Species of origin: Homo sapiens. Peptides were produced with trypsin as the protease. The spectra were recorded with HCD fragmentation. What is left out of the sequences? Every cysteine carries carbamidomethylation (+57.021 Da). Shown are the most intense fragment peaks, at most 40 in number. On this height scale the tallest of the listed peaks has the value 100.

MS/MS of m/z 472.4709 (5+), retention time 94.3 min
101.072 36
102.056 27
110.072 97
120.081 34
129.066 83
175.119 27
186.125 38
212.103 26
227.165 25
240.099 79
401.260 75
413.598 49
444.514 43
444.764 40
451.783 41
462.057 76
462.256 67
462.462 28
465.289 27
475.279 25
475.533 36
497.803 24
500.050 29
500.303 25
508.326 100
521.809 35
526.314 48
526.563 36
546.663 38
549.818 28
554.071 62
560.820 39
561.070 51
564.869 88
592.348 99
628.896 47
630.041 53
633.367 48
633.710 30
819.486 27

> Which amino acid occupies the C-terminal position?
R, arginine.

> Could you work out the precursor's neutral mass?
Taking the proton mass 1.00728 off the m/z and then multiplying by 5 gives 2357.318 Da.

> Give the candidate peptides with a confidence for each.
- EQNVLHMLHQILTPFLLRR (0.99)

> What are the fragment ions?
| m/z | ion |
|---|---|
| 101.072 | imm(Q) |
| 102.056 | a1 |
| 110.072 | imm(H) |
| 120.081 | imm(F) |
| 175.119 | y1 |
| 240.099 | b2-H2O |
| 401.260 | y6++ |
| 451.783 | y7++ |
| 465.289 | y11+++ |
| 508.326 | y8++ |
| 546.663 | y13+++ |
| 564.869 | y9++ |
| 592.348 | y14+++ |
| 628.896 | y10++ |
| 630.041 | y15+++ |
| 819.486 | y13++ |